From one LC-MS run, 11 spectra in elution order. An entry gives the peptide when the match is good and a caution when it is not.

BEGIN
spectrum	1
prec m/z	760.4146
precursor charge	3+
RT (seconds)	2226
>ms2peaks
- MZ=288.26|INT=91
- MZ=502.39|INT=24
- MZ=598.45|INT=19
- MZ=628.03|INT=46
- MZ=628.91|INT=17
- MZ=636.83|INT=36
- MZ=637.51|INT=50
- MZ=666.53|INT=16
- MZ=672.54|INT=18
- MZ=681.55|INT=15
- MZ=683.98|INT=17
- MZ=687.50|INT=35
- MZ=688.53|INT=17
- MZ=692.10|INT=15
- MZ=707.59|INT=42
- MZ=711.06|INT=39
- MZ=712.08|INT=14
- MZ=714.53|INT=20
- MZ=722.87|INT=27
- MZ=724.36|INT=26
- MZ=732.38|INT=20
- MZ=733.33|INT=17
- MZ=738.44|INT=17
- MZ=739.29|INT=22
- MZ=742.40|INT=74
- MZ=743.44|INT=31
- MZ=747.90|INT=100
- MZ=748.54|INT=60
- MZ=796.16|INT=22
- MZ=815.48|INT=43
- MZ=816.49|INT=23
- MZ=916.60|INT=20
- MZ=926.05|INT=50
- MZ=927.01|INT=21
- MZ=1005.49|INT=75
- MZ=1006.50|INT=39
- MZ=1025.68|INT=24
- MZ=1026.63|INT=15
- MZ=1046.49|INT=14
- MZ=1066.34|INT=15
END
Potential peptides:
1) ADQIIHAQGAPTGTTGAGATVVLK picked at isotope +2 (probable)
Modifications: none | Measured neutral mass: 2278.222 Da (M+2 peak) | Residues whose order the peaks leave open: A1-D2, Q3-A10, P11-T14, G16-A17, G18-L23
Assignments:
636.83	y14++
672.54	y15++ or b14-H2O++
681.55	b14++
687.50	y7+
688.53	y7+ 13C
722.87	b15-H2O++
796.16	b17++
815.48	y9+
816.49	y9+ 13C
916.60	y10+
1005.49	b10+
1006.50	b10+ 13C
1046.49	y22++
1066.34	b23++

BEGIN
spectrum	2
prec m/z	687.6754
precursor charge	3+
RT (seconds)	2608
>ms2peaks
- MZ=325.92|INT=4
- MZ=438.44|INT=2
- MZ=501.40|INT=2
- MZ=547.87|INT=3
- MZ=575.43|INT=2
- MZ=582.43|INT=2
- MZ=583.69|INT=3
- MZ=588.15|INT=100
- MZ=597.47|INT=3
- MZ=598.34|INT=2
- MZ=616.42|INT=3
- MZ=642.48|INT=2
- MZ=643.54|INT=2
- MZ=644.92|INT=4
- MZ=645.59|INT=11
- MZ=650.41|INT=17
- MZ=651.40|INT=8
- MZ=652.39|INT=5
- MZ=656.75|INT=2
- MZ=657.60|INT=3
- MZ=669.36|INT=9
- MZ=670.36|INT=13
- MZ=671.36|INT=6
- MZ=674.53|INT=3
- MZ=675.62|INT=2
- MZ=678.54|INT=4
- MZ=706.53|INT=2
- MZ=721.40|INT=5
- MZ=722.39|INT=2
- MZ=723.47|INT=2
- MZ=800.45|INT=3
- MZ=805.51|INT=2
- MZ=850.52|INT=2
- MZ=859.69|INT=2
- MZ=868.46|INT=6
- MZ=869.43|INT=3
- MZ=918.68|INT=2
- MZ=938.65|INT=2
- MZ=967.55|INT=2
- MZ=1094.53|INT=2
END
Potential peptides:
1) GAPHVLVMC(cam)EVFAPDGKPH (secure)
Modifications: carbamidomethylation on C9 | Measured neutral mass: 2060.004 Da | Termini: one end was not made by the enzyme | Residues whose order the peaks leave open: G1-P3, H4-V5, C9-E10, P14-H19
Assignments:
325.92	y6++
547.87	b10++
575.43	b6+
588.15	b11-H2O++
597.47	b11++
650.41	y6+
651.40	y6+ 13C
670.36	b12++
674.53	b7+
721.40	y7+
722.39	y7+ 13C
800.45	y14++
805.51	b8+
868.46	y8+
869.43	y8+ 13C
918.68	y16++
967.55	y9+
1094.53	b10+

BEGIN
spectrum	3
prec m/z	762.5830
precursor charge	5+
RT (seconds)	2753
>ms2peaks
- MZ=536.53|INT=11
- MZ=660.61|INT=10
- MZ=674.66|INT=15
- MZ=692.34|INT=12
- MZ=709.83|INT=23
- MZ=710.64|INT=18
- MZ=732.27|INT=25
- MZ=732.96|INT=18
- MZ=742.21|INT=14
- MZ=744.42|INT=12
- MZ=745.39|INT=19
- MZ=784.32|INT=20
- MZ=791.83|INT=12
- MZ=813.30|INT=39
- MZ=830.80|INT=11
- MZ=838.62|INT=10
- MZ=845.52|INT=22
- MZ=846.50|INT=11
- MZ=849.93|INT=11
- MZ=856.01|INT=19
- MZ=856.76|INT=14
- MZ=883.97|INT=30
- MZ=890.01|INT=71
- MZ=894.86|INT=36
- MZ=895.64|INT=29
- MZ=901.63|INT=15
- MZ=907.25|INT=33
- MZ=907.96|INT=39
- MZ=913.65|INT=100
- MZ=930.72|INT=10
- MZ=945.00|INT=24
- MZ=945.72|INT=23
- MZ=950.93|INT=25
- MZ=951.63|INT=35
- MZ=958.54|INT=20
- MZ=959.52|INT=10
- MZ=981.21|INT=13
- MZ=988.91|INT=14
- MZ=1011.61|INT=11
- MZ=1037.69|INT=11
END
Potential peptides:
1) AEDKTSGGVLLATESAEKPTFGTVVAVGEGREDEETK picked at isotope +1 (probable)
Modifications: none | Measured neutral mass: 3807.879 Da (M+1 peak) | Residues whose order the peaks leave open: A1-V9, A12-T13, E14-K18, P19-F21, G22-K37
Assignments:
536.53	b11++
732.27	y6-H2O+
838.62	y16++
845.52	b9+
846.50	b9+ 13C
856.01	y24+++
894.86	b18++
958.54	b10+
959.52	b10+ 13C

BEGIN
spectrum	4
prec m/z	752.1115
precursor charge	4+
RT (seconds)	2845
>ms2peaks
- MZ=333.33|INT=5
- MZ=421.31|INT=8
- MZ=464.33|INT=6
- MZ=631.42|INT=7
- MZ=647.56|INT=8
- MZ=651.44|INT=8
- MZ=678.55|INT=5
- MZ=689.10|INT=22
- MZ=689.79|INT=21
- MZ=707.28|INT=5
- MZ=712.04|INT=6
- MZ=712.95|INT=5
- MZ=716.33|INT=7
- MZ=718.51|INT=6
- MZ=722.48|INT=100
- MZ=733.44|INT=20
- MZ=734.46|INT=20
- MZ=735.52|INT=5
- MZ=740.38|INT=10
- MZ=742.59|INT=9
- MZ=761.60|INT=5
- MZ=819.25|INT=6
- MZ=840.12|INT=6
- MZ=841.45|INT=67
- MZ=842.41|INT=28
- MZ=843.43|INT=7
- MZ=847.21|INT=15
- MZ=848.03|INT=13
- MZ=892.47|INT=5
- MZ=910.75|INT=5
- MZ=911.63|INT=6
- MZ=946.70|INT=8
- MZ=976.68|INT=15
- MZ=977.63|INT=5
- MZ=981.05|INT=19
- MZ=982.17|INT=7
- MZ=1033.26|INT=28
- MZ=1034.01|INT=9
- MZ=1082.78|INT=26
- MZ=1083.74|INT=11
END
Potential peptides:
1) TGHVKPAEAEAAMEVDGEELVPLPDDER picked at isotope +1 (probable)
Modifications: none | Measured neutral mass: 3004.417 Da (M+1 peak) | Residues whose order the peaks leave open: T1-E14, D16-E19, P22-L23, P24-R28
Assignments:
421.31	y7++
631.42	y5+
651.44	b19+++
689.10	b20+++
712.04	b14++
722.48	b21+++
742.59	y13++
761.60	b15++
841.45	y7+
842.41	y7+ 13C
847.21	b17++ or y15-H2O++
976.68	b19++
1033.26	b20++
1082.78	b21++

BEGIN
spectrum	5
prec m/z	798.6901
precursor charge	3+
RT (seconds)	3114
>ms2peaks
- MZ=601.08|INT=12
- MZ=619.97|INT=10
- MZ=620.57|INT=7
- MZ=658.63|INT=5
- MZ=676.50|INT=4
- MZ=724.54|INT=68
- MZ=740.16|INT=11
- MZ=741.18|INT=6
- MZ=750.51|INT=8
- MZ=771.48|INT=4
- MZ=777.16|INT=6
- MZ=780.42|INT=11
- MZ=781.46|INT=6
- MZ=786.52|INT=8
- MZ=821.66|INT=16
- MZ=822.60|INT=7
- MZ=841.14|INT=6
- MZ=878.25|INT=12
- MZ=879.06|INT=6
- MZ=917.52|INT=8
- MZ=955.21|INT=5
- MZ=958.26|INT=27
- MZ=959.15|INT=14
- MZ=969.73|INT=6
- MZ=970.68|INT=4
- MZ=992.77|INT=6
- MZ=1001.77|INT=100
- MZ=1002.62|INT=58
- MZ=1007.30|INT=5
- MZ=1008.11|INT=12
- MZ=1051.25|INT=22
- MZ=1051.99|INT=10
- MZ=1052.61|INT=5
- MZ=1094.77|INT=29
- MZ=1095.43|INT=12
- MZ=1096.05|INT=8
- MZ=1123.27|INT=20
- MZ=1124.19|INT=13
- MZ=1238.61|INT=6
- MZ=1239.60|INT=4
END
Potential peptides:
1) FGSVSC(cam)LYYDNRYWTM(ox)WK picked at isotope +2 (uncertain)
2) FGSVSC(cam)LYYDN(deam)RYWTM(ox)WK picked at isotope +1 (uncertain)
The extra dalton could be deamidation or an isotope peak.
Measured neutral mass: 2393.048 Da (M+2 peak)
Assignments (top candidate):
601.08	y8++
658.63	y9++
740.16	y10++
821.66	y11++
878.25	y12++
958.26	y13++
1001.77	y14++
1051.25	y15++
1094.77	y16++
1123.27	y17++

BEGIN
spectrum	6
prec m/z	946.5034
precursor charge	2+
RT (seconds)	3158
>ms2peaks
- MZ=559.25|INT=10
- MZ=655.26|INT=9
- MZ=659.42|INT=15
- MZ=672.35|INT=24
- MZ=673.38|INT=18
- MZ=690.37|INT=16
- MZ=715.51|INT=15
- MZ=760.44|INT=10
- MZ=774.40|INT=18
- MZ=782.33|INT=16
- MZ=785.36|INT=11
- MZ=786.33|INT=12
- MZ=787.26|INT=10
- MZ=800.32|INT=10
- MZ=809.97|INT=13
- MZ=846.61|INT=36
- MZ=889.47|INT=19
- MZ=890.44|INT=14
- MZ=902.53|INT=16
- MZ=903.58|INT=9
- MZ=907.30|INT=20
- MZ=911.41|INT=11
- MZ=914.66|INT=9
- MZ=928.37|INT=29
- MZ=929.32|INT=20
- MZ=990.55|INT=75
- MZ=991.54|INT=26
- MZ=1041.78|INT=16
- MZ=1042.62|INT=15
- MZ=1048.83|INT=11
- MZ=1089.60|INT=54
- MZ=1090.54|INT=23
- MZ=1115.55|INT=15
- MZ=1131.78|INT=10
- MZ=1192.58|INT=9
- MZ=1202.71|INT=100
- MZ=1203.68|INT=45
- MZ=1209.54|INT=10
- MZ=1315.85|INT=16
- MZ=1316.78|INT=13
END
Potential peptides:
1) SIFDNILVTDDLEAAKK (secure)
Modifications: none | Measured neutral mass: 1890.992 Da | Termini: one end was not made by the enzyme | Residues whose order the peaks leave open: S1-I2, F3-D4, L12-K17
Assignments:
559.25	b5-H2O+
659.42	y6+
672.35	b6-H2O+
690.37	b6+
715.51	y13++
774.40	y7+
785.36	b7-H2O+
846.61	y15++
889.47	y8+
890.44	y8+ 13C
902.53	b8+
903.58	b8+ 13C
990.55	y9+
991.54	y9+ 13C
1089.60	y10+
1090.54	y10+ 13C
1202.71	y11+
1203.68	y11+ 13C
1315.85	y12+
1316.78	y12+ 13C

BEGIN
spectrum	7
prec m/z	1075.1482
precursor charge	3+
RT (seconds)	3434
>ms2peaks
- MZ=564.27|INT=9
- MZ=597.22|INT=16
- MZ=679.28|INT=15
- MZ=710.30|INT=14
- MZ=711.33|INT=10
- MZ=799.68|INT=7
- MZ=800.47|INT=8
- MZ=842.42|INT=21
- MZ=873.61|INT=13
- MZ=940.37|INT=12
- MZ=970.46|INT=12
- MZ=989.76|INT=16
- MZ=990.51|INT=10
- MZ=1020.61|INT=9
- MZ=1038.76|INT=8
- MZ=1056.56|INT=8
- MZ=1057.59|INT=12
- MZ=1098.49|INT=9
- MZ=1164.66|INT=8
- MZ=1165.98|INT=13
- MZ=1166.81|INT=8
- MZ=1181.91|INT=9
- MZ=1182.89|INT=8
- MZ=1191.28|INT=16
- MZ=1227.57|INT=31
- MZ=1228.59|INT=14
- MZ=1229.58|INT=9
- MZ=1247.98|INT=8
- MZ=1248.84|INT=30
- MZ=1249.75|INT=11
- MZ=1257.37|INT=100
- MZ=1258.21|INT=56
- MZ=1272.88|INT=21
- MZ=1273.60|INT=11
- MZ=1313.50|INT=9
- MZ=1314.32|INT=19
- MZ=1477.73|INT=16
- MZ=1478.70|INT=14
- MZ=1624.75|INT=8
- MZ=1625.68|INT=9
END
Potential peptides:
1) QQLDELPMMVHGVFNGTVEQQYDC(cam)TQR (probable)
Modifications: carbamidomethylation on C24 | Measured neutral mass: 3222.423 Da | Residues whose order the peaks leave open: Q1-L6, P7-V13, N15-V18, C24-R27
Assignments:
564.27	y4+
597.22	b5-NH3+
679.28	y5+
710.30	b6-NH3+
799.68	y13++
842.42	y6+
873.61	y14++
970.46	y7+
1098.49	y8+
1227.57	y9+
1228.59	y9+ 13C
1248.84	y21++

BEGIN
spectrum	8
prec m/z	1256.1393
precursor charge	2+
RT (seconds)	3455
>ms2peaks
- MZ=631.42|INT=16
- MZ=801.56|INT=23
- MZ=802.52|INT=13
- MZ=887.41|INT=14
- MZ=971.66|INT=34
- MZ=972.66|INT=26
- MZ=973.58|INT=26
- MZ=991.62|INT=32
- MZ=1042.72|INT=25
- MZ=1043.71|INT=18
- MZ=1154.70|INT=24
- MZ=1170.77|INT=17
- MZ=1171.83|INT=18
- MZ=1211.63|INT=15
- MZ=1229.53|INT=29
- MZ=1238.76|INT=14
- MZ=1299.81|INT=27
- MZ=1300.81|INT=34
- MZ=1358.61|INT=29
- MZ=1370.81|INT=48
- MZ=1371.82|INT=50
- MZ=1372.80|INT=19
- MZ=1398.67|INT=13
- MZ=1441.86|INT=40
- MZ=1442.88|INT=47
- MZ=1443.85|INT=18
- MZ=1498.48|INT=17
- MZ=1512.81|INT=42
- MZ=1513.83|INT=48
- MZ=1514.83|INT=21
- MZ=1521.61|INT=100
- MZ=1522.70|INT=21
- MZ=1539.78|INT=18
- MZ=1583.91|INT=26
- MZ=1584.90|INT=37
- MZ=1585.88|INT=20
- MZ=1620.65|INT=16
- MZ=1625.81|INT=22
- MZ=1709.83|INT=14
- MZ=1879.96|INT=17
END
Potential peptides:
1) FTAEYSN(deam)LAAAAEQAGLAVDQQLK picked at isotope +1 (probable)
Modifications: deamidation on N7 | Measured neutral mass: 2510.264 Da (M+1 peak) | Residues whose order the peaks leave open: F1-L8, G16-L17, A18-V19, D20-K24
Assignments:
631.42	y5+
801.56	y7+
802.52	y7+ 13C
971.66	y9+
972.66	y9+ 13C
1042.72	y10+
1043.71	y10+ 13C
1170.77	y11+
1211.63	b12+
1299.81	y12+
1370.81	y13+
1371.82	y13+ 13C
1441.86	y14+
1512.81	y15+
1513.83	y15+ 13C
1539.78	b15+
1583.91	y16+
1709.83	b17+
1879.96	b19+

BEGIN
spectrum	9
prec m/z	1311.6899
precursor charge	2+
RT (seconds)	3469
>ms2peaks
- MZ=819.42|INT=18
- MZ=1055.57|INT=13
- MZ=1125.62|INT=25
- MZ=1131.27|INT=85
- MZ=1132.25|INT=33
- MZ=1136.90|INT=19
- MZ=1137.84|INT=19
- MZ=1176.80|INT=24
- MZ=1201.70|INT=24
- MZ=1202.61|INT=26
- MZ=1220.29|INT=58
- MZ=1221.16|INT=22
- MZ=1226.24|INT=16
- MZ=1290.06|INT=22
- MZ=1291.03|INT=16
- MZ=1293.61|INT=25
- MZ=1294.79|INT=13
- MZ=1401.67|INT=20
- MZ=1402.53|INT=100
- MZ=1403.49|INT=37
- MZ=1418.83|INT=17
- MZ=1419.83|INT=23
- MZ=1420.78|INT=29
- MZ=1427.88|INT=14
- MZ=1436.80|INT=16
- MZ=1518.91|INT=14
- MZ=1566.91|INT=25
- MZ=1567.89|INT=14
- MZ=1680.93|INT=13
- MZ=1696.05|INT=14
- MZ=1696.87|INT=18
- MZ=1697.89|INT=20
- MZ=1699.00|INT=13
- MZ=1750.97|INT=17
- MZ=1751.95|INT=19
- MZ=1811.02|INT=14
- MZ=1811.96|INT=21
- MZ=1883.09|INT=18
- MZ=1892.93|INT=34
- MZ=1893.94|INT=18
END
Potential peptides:
1) VAVTGASGNIAN(deam)HLLFMLASGEVYGK picked at isotope +2 (outside chance)
2) VAVTGASGNIANHLLFMLASGEVYGK picked at isotope +3 (outside chance)
3) VAVTGASGN(deam)IANHLLFMLASGEVYGK picked at isotope +2 (outside chance)
The extra dalton could be deamidation or an isotope peak.
Measured neutral mass: 2621.365 Da (M+2 peak)
Assignments (top candidate):
1125.62	y22++
1201.70	y11+
1401.67	b15-H2O+
1419.83	b15+
1427.88	y13+
1566.91	b16+
1567.89	b16+ 13C
1680.93	b17-NH3+
1750.97	y16+
1751.95	y16+ 13C
1811.02	b18+

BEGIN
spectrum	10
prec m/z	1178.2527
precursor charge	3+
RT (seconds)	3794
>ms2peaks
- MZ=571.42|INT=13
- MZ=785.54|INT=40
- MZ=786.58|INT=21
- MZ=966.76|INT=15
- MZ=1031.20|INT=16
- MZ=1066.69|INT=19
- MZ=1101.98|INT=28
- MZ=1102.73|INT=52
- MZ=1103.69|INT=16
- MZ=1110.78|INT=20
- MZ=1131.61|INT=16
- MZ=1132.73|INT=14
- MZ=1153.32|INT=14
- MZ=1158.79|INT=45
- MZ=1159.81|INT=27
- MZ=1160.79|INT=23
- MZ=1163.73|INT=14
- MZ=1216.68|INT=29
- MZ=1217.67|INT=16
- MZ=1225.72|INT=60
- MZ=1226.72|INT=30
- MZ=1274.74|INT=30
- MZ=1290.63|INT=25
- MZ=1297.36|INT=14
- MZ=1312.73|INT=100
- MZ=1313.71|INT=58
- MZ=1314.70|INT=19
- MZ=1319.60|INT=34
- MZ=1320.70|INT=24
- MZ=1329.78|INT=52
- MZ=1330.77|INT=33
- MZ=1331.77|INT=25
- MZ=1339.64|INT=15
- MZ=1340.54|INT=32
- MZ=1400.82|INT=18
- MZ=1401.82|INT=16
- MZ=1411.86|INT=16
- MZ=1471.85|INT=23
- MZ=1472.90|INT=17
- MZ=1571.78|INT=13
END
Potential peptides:
1) FQALVNELGMIIAATDC(cam)IC(cam)VSPEDVPEEVLAK picked at isotope +1 (probable)
Modifications: carbamidomethylation on C17 and carbamidomethylation on C19 | Measured neutral mass: 3531.736 Da (M+1 peak) | Residues whose order the peaks leave open: F1-I11, T15-I18, P22-V25, P26-K32
Assignments:
785.54	y7+
786.58	y7+ 13C
1031.20	y18++
1066.69	y19++
1110.78	b20++
1158.79	y21++
1216.68	b11+
1217.67	b11+ 13C
1225.72	y11+
1226.72	y11+ 13C
1312.73	y12+
1313.71	y12+ 13C
1329.78	b12+
1330.77	b12+ 13C
1400.82	b13+
1401.82	b13+ 13C
1411.86	y13+
1471.85	b14+
1472.90	b14+ 13C
1571.78	y14+

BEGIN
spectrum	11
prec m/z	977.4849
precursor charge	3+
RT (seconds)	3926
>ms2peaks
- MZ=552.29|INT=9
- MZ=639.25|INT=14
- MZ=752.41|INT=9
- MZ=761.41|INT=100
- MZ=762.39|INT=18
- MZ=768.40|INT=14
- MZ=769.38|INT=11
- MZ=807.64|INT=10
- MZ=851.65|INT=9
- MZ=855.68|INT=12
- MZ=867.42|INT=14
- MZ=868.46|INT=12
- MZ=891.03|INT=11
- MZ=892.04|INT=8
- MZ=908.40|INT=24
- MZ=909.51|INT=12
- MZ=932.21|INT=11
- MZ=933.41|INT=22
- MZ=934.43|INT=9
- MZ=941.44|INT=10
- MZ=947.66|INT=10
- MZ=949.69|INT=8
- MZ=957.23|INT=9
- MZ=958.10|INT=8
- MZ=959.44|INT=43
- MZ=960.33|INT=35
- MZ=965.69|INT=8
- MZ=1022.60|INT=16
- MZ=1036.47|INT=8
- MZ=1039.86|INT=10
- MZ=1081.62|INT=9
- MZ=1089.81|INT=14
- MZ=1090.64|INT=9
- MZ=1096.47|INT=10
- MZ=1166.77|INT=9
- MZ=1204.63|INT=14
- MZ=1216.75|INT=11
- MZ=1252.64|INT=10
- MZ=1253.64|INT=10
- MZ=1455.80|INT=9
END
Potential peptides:
1) SNPQFTYDEAVTTAIAALQGVLSEEFK picked at isotope +1 (favoured)
2) SN(deam)PQFTYDEAVTTAIAALQGVLSEEFK (outside chance)
The extra dalton could be deamidation or an isotope peak.
Measured neutral mass: 2929.433 Da (M+1 peak)
Assignments (top candidate):
552.29	y4+
639.25	y5+
752.41	y6+
851.65	y7+
855.68	b16++
891.03	b17++
908.40	y8+
909.51	y8+ 13C
947.66	b18++
1036.47	y9+
1039.86	b20++
1089.81	b21++

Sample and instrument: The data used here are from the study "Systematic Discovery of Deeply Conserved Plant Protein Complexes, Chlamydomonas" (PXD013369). Sample from Chlamydomonas reinhardtii. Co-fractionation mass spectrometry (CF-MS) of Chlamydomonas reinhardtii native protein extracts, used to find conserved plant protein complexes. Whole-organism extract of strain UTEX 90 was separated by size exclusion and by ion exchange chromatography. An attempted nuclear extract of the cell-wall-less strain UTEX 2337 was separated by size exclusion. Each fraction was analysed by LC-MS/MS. Sample details: run type: fraction series; material: whole cells; fraction: 50. The protein sample was treated with trypsin for digestion. The fragmentation method was CID. Expect fragment mass errors of up to 0.5 m/z.